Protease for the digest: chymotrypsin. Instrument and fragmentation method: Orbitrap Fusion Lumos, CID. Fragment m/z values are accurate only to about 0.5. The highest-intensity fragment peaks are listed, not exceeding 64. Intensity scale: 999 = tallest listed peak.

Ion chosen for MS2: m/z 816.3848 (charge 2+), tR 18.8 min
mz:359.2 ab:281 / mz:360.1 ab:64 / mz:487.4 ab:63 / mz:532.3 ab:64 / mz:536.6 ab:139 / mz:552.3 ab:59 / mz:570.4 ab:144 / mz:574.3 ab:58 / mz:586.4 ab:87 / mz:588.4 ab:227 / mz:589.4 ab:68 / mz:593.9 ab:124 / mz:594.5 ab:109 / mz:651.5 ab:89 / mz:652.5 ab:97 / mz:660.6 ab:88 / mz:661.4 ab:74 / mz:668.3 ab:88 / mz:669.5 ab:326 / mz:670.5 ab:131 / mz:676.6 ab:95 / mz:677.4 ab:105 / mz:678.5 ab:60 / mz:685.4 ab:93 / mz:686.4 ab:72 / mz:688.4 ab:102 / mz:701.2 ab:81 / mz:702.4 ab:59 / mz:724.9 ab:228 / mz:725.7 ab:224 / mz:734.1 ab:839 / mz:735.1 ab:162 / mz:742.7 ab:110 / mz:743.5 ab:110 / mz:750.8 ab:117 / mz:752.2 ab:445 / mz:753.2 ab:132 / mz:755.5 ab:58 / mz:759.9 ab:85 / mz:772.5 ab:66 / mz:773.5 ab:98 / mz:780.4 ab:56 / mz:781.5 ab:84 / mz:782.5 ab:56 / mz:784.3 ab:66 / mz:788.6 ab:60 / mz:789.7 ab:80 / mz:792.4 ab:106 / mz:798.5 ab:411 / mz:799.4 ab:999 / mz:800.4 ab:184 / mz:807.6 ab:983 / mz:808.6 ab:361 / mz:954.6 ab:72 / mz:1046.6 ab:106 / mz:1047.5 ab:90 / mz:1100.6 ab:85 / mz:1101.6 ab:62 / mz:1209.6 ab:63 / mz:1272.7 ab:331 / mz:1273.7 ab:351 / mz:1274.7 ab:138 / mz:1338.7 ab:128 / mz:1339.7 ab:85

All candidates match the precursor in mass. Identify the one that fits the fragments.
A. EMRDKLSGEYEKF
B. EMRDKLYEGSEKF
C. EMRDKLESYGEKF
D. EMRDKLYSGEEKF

The peptide is EMRDKLSGEYEKF (A).

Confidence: near certain
Fragment ions: 532.3 (b4), 586.4 (y4), 734.1 (b12^2), 752.2 (y12^2), 772.5 (y6), 773.5 (b6), 807.6 (precursor-H2O^2), 954.6 (y8-H2O), 1046.6 (b9), 1100.6 (y9), 1101.6 (y9 13C), 1209.6 (b10), 1338.7 (b11), 1339.7 (b11 13C)